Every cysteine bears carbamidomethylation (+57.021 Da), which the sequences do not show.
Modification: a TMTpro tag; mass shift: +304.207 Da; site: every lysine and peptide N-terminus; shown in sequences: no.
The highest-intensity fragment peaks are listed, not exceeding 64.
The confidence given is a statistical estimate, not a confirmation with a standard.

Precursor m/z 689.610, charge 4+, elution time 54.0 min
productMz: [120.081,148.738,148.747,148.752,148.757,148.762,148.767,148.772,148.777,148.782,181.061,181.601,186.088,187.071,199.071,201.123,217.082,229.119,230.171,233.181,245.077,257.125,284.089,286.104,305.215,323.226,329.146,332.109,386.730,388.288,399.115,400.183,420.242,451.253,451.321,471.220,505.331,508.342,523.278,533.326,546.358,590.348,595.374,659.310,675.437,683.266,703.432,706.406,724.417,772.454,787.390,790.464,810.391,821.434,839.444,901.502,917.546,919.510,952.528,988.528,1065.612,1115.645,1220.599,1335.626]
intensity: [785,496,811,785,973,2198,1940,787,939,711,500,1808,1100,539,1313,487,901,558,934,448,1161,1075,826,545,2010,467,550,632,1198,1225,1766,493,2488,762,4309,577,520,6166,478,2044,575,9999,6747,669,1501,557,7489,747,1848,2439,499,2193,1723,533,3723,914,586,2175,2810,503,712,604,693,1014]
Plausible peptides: {"DLGLSES[+27.9949]GEDVNAAILDESGK": 0.65}
Precursor neutral mass: 2754.411 Da
Explained peaks:
y1+: 451.32
y2+: 508.34
y3+: 595.37
y4+: 724.42
y5+: 839.44
y6+: 952.53
y7+: 1065.61
b1+: 420.24
b2+: 533.33
b3+: 590.35
b4+: 703.43
b5+: 790.46
b6+: 919.51
b9+: 1220.60
b10+: 1335.63
y4-H2O+: 706.41
y5-H2O+: 821.43
b5-H2O+: 772.45
b6-H2O+: 901.50
a2+: 505.33
a4+: 675.44
int. NA: 186.09
int. GE: 187.07
int. SE-H2O: 199.07
int. LS: 201.12
int. SE: 217.08
int. LD: 229.12
int. ES[+27.9949]: 245.08
int. NAA: 257.13
int. DVN: 329.15
int. SES[+27.9949]: 332.11
int. DVNA: 400.18
tag ion: 305.22

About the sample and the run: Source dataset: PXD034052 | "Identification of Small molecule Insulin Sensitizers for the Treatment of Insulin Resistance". organism=Mus musculus. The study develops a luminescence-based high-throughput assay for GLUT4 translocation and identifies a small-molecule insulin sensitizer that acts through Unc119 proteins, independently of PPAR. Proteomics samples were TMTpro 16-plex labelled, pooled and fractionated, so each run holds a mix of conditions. Conditions of this sample: multiplex: pooled TMTpro-16plex channels of mixed experimental conditions. Enzymatic digestion was performed using trypsin. Setup: Orbitrap Eclipse, HCD.